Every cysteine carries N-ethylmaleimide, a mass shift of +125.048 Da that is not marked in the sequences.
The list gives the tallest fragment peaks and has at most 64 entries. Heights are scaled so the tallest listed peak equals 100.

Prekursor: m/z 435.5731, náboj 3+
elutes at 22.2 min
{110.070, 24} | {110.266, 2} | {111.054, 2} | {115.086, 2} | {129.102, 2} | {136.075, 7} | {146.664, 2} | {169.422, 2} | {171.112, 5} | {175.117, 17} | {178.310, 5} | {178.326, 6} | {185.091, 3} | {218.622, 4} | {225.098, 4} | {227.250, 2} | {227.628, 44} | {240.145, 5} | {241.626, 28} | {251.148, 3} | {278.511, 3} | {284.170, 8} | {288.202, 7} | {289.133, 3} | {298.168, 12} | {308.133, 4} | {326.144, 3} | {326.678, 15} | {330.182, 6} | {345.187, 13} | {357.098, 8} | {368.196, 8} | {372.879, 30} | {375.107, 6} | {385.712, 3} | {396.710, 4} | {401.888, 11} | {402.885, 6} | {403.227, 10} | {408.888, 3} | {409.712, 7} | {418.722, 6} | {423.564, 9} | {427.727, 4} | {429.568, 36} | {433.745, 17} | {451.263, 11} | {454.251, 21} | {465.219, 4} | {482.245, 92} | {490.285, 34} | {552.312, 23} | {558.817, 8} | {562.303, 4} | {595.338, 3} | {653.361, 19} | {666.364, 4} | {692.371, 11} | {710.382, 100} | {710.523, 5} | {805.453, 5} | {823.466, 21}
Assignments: 175.117 is y1 +R, 288.202 is y2 +I, 451.263 is y3 +Y, 552.312 is y4 +T, 653.361 is y5 +T, 710.382 is y6 +G, 823.466 is y7 +L, 345.187 is b3 +RTS, 482.245 is b4 +H, 241.626 is b4^2, 298.168 is b5^2 +L, 326.678 is b6^2 +G, 427.727 is b8^2 +TT, 692.371 is y6-H2O, 805.453 is y7-H2O, 403.227 is y7-H2O^2, 240.145 is b2-H2O, 465.219 is b4-NH3, 368.196 is b7-H2O^2, 418.722 is b8-H2O^2, 454.251 is a4, 429.568 is prec-H2O^3, 171.112 is internal LG, 225.098 is internal SH, 251.148 is internal HL, 308.133 is internal TSH-H2O, 326.144 is internal TSH, 110.070 is immonium H, 136.075 is immonium Y
Best match: RTSHLGTTYIR
ID confidence: 99%
Elemental formula: C56H93N19O17
Calculated mass: 1303.6997 Da
Precursor mass error: -1.7 ppm
Explained intensity: 66%
Cleavages seen: 8 of 10
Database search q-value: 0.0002
Measured neutral mass: 1303.697 Da
Residues the ladder does not order: R1-S3

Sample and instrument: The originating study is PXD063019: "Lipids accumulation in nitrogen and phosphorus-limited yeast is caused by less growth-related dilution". The study's record names Yarrowia lipolytica and Rhodotorula toruloides. Proteins were proteolysed with trypsin. Fragmentation method: HCD.